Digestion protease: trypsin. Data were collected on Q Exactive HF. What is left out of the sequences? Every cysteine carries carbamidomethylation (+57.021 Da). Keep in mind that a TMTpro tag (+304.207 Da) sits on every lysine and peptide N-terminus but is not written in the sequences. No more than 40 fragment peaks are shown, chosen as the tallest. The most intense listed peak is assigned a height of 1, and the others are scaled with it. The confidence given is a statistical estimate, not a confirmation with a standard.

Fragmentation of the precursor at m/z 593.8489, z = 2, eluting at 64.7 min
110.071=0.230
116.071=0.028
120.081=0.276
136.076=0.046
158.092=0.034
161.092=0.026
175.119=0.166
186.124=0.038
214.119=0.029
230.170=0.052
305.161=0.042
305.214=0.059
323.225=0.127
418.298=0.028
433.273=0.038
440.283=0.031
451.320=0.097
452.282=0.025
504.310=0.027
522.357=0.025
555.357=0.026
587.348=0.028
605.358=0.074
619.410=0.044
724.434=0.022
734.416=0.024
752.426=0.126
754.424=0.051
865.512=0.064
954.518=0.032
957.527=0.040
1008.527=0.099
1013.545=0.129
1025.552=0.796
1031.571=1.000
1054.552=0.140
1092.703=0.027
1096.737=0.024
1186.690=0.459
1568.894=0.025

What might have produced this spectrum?
QATFLFR - 99%

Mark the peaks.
[(175.12, "y1"), (754.42, "y6"), (433.27, "b1"), (504.31, "b2"), (605.36, "b3"), (752.43, "b4"), (865.51, "b5"), (158.09, "y1-NH3"), (305.16, "y2-NH3"), (587.35, "b3-H2O"), (734.42, "b4-H2O"), (724.43, "a4"), (1186.69, "prec"), (120.08, "F immonium"), (305.21, "whole tag")]